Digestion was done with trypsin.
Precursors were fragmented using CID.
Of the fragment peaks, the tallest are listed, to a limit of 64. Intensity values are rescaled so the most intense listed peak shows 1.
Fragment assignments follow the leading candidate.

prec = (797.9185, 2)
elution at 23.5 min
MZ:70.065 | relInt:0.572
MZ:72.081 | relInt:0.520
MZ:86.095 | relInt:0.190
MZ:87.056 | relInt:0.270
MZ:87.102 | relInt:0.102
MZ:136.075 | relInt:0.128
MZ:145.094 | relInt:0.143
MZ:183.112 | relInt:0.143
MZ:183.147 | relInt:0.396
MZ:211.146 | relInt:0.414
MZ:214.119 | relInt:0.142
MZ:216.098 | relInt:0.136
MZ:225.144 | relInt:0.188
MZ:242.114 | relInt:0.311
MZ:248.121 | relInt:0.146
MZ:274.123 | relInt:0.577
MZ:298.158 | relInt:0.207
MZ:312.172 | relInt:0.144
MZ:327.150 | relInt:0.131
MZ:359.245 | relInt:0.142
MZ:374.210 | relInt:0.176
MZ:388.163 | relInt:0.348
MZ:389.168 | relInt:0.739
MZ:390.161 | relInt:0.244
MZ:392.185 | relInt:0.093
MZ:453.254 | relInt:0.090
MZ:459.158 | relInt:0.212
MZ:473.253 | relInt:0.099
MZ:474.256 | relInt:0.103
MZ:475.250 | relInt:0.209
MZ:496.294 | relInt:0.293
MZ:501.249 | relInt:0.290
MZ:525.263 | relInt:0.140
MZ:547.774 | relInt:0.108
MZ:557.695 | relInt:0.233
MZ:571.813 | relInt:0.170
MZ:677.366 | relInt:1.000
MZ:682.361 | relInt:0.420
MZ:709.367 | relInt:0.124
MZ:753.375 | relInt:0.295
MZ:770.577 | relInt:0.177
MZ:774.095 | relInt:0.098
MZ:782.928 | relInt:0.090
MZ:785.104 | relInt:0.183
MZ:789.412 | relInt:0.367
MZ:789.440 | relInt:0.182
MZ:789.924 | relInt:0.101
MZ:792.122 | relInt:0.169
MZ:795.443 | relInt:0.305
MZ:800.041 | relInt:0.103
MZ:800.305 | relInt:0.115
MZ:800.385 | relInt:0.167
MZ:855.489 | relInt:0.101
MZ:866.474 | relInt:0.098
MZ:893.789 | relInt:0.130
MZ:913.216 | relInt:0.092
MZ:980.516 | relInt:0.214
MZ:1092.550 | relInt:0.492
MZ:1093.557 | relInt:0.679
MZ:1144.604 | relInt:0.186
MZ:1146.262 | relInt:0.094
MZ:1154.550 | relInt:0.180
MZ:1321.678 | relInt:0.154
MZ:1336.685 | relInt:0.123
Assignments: 359.245: y3, 496.294: y4, 682.361: y6, 795.443: y7, 866.474: y8, 980.516: y9, 677.366: y12++, 242.114: b2, 800.385: b7, 1336.685: y12-NH3, 214.119: a2, 789.412: precursor-NH3++, 70.065: immonium P, 72.081: immonium V, 86.095: immonium L/I, 87.056: immonium N, 136.075: immonium Y
Proposed peptide: (+27.99)-NVPLYNAIGEHALR
Confidence: 70%
Neutral mass: 1593.822 Da